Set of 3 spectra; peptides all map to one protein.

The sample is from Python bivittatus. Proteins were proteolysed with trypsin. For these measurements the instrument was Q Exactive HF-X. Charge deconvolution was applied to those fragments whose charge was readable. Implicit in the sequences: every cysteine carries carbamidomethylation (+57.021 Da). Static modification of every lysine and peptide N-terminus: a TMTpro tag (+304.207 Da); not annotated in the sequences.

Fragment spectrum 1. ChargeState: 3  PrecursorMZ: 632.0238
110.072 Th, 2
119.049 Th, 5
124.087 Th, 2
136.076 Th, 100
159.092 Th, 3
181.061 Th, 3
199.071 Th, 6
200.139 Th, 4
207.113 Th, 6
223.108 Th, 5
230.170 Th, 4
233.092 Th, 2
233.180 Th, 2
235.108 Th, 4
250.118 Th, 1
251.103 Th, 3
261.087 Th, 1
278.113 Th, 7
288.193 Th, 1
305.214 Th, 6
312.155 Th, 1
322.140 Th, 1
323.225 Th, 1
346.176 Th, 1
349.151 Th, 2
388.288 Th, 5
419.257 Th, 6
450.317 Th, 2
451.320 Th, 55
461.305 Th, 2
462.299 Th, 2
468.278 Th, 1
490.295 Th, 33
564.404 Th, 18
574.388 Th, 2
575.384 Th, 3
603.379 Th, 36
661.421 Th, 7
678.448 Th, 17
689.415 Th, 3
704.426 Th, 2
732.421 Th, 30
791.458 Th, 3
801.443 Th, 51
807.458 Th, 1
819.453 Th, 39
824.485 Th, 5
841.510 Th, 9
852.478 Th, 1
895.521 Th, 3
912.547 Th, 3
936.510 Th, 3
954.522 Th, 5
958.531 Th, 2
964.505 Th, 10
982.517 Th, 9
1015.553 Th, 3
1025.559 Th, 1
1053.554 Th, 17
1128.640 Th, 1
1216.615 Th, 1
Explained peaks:
| m/z | ion |
|---|---|
| 451.320 | y1 |
| 564.404 | y2 |
| 678.448 | y3 |
| 841.510 | y4 |
| 912.547 | y5 |
| 419.257 | b1 |
| 490.295 | b2 |
| 603.379 | b3 |
| 732.421 | b4 |
| 819.453 | b5 |
| 982.517 | b6 |
| 1053.554 | b7 |
| 1216.615 | b8 |
| 661.421 | y3-NH3 |
| 824.485 | y4-NH3 |
| 895.521 | y5-NH3 |
| 801.443 | b5-H2O |
| 964.505 | b6-H2O |
| 462.299 | a2 |
| 575.384 | a3 |
| 704.426 | a4 |
| 791.458 | a5 |
| 954.522 | a6 |
| 1025.559 | a7 |
| 207.113 | YA-CO internal |
| 223.108 | SY-CO internal |
| 233.092 | SY-H2O internal |
| 235.108 | YA internal |
| 250.118 | YN-CO internal |
| 251.103 | SY internal |
| 278.113 | YN internal |
| 322.140 | SYA internal |
| 349.151 | AYN internal |
| 136.076 | immonium Y |
| 305.214 | tag ion |
Suggested sequence: NALESYAYNIK
Confidence: 99%

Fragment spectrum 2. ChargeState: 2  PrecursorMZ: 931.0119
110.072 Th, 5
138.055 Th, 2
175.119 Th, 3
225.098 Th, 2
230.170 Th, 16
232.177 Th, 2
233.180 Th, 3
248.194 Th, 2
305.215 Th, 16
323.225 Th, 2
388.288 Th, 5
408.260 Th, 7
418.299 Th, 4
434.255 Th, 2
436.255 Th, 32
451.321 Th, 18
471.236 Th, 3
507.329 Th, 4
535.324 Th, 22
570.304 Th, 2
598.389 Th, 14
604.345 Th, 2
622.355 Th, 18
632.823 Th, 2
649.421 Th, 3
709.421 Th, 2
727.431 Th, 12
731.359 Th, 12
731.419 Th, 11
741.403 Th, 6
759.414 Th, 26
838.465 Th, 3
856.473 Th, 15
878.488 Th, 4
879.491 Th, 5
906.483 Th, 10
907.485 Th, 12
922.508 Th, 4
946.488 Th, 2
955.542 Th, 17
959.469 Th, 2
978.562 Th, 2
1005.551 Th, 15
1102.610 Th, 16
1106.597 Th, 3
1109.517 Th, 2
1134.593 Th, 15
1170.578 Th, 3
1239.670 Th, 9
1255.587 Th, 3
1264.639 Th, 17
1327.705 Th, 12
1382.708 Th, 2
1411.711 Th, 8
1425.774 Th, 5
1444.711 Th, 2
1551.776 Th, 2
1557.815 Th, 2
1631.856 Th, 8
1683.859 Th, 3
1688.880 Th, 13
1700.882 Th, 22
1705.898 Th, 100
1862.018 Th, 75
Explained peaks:
| m/z | ion |
|---|---|
| 451.321 | y1 |
| 598.389 | y2 |
| 727.431 | y3 |
| 856.473 | y4 |
| 955.542 | y5 |
| 1102.610 | y6 |
| 1239.670 | y7 |
| 1425.774 | y9 |
| 436.255 | b1 |
| 535.324 | b2 |
| 622.355 | b3 |
| 759.414 | b4 |
| 906.483 | b5 |
| 1005.551 | b6 |
| 1134.593 | b7 |
| 709.421 | y3-H2O |
| 838.465 | y4-H2O |
| 604.345 | b3-H2O |
| 741.403 | b4-H2O |
| 408.260 | a1 |
| 507.329 | a2 |
| 731.419 | a4 |
| 878.488 | a5 |
| 1106.597 | a7 |
| 922.508 | precursor-NH3++ |
| 225.098 | SH internal |
| 471.236 | VSHF internal |
| 110.072 | immonium H |
| 305.215 | tag ion |
Suggested sequence: MVSHFVEEFK
Confidence: 99%

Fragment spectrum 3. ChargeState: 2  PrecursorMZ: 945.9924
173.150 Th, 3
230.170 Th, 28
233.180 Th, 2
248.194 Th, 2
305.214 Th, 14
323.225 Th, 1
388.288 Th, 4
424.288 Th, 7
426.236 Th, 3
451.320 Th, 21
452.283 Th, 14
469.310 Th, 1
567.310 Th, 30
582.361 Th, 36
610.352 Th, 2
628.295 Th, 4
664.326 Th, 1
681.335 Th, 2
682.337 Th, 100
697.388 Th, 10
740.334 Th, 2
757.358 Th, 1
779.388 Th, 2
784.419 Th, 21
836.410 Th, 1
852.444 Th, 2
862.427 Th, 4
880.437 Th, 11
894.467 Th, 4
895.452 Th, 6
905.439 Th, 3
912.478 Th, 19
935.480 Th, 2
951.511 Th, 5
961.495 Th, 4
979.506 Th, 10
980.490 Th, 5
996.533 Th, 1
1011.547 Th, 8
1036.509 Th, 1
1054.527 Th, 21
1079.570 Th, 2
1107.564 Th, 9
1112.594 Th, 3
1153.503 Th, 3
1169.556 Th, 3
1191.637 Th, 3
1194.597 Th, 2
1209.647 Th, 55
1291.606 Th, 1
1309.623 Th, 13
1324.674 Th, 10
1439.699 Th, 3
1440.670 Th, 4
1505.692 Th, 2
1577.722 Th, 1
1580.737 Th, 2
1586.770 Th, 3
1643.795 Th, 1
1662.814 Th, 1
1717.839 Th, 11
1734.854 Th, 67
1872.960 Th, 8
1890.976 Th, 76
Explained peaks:
| m/z | ion |
|---|---|
| 451.320 | y1 |
| 582.361 | y2 |
| 697.388 | y3 |
| 784.419 | y4 |
| 912.478 | y5 |
| 1011.547 | y6 |
| 1112.594 | y7 |
| 1209.647 | y8 |
| 1324.674 | y9 |
| 1439.699 | y10 |
| 452.283 | b1 |
| 567.310 | b2 |
| 682.337 | b3 |
| 779.388 | b4 |
| 880.437 | b5 |
| 979.506 | b6 |
| 1107.564 | b7 |
| 1194.597 | b8 |
| 1309.623 | b9 |
| 1440.670 | b10 |
| 894.467 | y5-H2O |
| 895.452 | y5-NH3 |
| 1191.637 | y8-H2O |
| 664.326 | b3-H2O |
| 862.427 | b5-H2O |
| 961.495 | b6-H2O |
| 1291.606 | b9-H2O |
| 424.288 | a1 |
| 852.444 | a5 |
| 951.511 | a6 |
| 1079.570 | a7 |
| 1890.976 | precursor |
| 426.236 | PTVQ internal |
| 628.295 | PTVQSD internal |
| 305.214 | tag ion |
Suggested sequence: FDDPTVQSDMK
Confidence: 99%

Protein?
Heat shock-related 70 kDa protein 2 (HSPA2, A0A9F2WGJ4).

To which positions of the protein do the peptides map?
FDDPTVQSDMK (79-89), MVSHFVEEFK (240-249), NALESYAYNIK (543-553).

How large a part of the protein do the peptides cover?
32 out of 635 residues (5%).